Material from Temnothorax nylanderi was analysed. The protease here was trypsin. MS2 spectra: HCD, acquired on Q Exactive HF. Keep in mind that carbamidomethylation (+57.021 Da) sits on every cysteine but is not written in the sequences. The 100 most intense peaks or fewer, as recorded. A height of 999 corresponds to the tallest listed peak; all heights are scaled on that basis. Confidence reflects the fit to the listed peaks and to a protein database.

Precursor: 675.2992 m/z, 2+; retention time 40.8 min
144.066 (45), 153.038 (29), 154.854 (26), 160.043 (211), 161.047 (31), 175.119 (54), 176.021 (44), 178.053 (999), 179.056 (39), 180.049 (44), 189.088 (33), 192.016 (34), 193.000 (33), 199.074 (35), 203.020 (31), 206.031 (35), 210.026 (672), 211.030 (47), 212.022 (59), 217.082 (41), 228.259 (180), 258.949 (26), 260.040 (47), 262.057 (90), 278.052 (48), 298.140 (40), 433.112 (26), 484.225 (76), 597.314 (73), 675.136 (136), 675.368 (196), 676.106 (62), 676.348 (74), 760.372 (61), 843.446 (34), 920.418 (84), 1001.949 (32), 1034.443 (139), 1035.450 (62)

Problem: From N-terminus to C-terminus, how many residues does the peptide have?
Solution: Its length is 11 residues.

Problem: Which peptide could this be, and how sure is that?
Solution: DTVNCYLGHDR
Confidence in the match: 99%

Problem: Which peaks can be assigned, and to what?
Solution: 175.119 (y1); 484.225 (y4); 597.314 (y5); 760.372 (y6); 920.418 (y7); 1034.443 (y8); 217.082 (b2); 199.074 (b2-H2O); 298.140 (b3-H2O); 189.088 (a2); 1035.450 (y8 M+1)

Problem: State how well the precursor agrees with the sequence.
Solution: Expected m/z 675.2988; deviation +0.6 ppm.

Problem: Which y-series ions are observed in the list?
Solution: y1, y4, y5, y6, y7 and y8.

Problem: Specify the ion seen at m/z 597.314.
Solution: Peak at m/z 597.314, assigned y5: the last 5 residues (LGHDR), charge 1+.